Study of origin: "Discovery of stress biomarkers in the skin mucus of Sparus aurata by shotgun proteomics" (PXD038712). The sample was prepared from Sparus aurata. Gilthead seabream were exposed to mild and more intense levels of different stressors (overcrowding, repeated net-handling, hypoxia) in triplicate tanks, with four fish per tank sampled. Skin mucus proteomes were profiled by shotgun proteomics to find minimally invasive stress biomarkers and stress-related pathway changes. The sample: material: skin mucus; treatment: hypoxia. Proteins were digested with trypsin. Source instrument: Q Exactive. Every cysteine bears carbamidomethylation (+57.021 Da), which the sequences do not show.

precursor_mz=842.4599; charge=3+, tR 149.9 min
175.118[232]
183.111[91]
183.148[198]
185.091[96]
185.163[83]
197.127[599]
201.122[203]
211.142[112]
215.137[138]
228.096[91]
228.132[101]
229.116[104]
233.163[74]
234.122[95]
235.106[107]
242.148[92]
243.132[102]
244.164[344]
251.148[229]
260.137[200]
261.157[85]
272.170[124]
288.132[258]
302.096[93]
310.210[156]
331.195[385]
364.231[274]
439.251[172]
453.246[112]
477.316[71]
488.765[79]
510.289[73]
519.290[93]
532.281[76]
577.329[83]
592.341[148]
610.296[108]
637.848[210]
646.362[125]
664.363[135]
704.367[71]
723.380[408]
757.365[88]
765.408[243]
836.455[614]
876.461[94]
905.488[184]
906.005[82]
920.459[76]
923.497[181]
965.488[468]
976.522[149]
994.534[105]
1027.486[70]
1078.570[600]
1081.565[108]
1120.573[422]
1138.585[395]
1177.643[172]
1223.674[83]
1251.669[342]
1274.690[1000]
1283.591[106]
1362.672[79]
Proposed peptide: IHLIDMLSASGLPVIEATSFVSPK
P(correct): 99%
Competing matches: none close
Elemental formula: C115H189N27O34S | Calculated monoisotopic mass: 2524.3611 Da | Mass error: -1.3 ppm | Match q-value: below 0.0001 | From protein: hydroxymethylglutaryl-CoA lyase (HMGCL, A0A671W7H6) | Species: Sparus aurata | Observed mass: 2524.358 Da | Order not shown by the fragments: I1-H2, L7-S8, E16-A17, F20-V21, P23-K24
Ions assigned: int(LS-H2O) at 183.111 | int(LP-CO) at 183.148 | int(SP) at 185.091 | int(PV) at 197.127 | int(LS) at 201.122 | int(LP) at 211.142 | int(IE-CO) at 215.137 | int(ID) at 229.116 | int(SF) at 235.106 | int(IE) at 243.132 | y2 at 244.164 | b2 at 251.148 | int(LPV) at 310.210 | y3 at 331.195 | b3 at 364.231 | int(PVIE) at 439.251 | b8-H2O(2+) at 453.246 | b4 at 477.316 | b9-H2O(2+) at 488.765 | int(PVIEA) at 510.289 | b10-H2O(2+) at 532.281 | y5 at 577.329 | b5 at 592.341 | y12(2+) at 637.848 | y6 at 664.363 | b6 at 723.380 | y7 at 765.408 | b8-H2O at 905.488 | b8 at 923.497 | y9 at 965.488 | b9-H2O at 976.522 | b9 at 994.534 | y10 at 1078.570 | b10 at 1081.565 | b11-H2O at 1120.573 | b11 at 1138.585 | y11 at 1177.643 | a12 at 1223.674 | b12 at 1251.669 | y12 at 1274.690